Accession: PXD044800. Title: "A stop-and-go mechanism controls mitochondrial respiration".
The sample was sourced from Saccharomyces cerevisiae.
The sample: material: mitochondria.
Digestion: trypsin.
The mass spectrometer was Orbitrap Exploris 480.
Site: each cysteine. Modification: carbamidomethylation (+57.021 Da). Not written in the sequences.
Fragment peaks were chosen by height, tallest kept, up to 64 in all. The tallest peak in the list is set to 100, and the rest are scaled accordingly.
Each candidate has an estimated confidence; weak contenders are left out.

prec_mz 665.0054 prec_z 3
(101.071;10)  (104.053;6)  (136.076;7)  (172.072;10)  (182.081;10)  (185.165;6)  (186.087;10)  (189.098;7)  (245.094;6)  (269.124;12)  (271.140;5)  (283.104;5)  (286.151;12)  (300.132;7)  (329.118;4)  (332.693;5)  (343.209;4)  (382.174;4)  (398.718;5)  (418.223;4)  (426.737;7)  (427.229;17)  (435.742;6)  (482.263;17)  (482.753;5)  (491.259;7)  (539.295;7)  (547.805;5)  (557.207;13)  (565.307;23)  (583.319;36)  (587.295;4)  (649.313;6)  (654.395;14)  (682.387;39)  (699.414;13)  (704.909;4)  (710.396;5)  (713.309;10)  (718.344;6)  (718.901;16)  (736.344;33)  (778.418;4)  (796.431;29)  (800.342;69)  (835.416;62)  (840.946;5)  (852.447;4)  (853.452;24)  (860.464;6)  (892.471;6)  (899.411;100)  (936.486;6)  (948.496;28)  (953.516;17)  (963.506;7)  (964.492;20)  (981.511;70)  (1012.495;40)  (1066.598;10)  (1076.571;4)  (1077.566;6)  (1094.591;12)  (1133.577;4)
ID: ERPVTVNGQIVSRPM(+15.99)MY (confidence 0.80); alternatively ERPVTVNGQIVSRPMM(+15.99)Y (confidence 0.20)
From protein: Dihydrolipoyllysine-residue succinyltransferase component of 2-oxoglutarate dehydrogenase complex, mitochondrial (KGD2, P19262)
Position in protein: 412-428
Protein's organism: Saccharomyces cerevisiae
Fragment ions (top candidate):
ion	m/z
y7	899.411
b9	981.511
y6	800.342
y7-CH4SO	835.416
y8	1012.495
b6	682.387
b5	583.319
y6-CH4SO	736.344
b7	796.431
y8-CH4SO	948.496
b8	853.452
b5-H2O	565.307
b9-NH3	964.492
b8++	427.229
a9	953.516
b13++	718.901
a6	654.395
y4	557.207
b2-NH3	269.124
b2	286.151
b10	1094.591
a10	1066.598
Imm-Q	101.071
y1	182.081
int GQ	186.087
y5	713.309
int NG	172.072
int NGQ	300.132
b9-H2O	963.506
Imm-Y	136.076
b9++	491.259
Imm-M	104.053
b10-NH3	1077.566
int PM(+15.99)	245.094
y5-CH4SO	649.313
b6-H2O++	332.693
b15++	840.946
int VNG	271.140
b10++	547.805
b7++	398.718
b7-H2O	778.418
y10-CH4SO	1133.577
b8-H2O++	418.223
int VSR	343.209